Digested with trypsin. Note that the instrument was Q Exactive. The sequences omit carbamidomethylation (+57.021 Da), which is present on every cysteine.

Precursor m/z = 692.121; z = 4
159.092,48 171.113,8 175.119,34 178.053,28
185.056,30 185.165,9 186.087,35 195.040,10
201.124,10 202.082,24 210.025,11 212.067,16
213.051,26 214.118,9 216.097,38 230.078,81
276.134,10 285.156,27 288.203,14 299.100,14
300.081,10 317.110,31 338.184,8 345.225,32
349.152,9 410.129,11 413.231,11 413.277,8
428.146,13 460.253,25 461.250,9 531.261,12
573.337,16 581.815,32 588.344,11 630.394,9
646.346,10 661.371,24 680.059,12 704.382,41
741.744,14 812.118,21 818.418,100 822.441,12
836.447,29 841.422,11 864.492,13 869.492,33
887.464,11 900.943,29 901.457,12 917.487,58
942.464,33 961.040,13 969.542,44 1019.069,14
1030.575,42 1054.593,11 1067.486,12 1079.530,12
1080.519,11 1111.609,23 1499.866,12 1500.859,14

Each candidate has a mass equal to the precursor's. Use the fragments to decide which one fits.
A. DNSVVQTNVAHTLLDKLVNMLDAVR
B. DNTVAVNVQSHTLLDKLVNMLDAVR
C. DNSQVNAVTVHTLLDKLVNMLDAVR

Option C.

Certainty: 99%
Peak labels:
| m/z | ion |
|---|---|
| 175.119 | y1 |
| 345.225 | y3 |
| 460.253 | y4 |
| 573.337 | y5 |
| 704.382 | y6 |
| 818.418 | y7 |
| 917.487 | y8 |
| 1030.575 | y9 |
| 1499.866 | y13 |
| 869.492 | y15(2+) |
| 969.542 | y17(2+) |
| 1019.069 | y18(2+) |
| 1054.593 | y19(2+) |
| 1111.609 | y20(2+) |
| 230.078 | b2 |
| 317.110 | b3 |
| 961.040 | y17-NH3(2+) |
| 212.067 | b2-H2O |
| 213.051 | b2-NH3 |
| 299.100 | b3-H2O |
| 300.081 | b3-NH3 |
| 428.146 | b4-NH3 |
| 202.082 | a2 |
| 171.113 | int AV |
| 186.087 | int NA |
| 201.124 | int VT |
| 214.118 | int VN |
| 216.097 | int SQ |
| 285.156 | int VNA |
| 338.184 | int TVH |
| 1500.859 | y13 M+1 |